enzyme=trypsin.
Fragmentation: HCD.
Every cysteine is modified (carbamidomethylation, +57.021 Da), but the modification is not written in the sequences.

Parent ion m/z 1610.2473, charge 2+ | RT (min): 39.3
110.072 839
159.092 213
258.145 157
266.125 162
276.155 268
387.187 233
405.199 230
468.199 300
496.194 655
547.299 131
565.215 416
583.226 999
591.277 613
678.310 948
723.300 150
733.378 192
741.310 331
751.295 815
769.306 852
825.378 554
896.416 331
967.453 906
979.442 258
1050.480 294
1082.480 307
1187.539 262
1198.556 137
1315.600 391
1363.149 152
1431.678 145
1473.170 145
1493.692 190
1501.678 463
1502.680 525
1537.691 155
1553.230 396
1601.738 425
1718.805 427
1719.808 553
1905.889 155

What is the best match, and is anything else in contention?
DGWHSWPIAHQWPQGPSAVDAAFSWEEK
Match confidence: confident

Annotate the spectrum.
{"imm(H)": 110.072, "imm(W)": 159.092, "y2-H2O": 258.145, "int. HQ": 266.125, "y2": 276.155, "y3-H2O": 387.187, "y3": 405.199, "a4": 468.199, "b4": 496.194, "int. PIAHQ": 547.299, "b5-H2O": 565.215, "b5": 583.226, "y4": 591.277, "y5": 678.310, "int. PIAHQW": 733.378, "a6": 741.310, "b6-H2O": 751.295, "b6": 769.306, "y6": 825.378, "y7": 896.416, "y8": 967.453, "b8": 979.442, "b9": 1050.480, "y9": 1082.480, "b10": 1187.539, "b11": 1315.600, "y14": 1493.692, "b12": 1501.678, "b12 iso1": 1502.680, "precursor-NH3++": 1601.738, "y16": 1718.805, "y16 iso1": 1719.808}

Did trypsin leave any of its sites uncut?
It has none.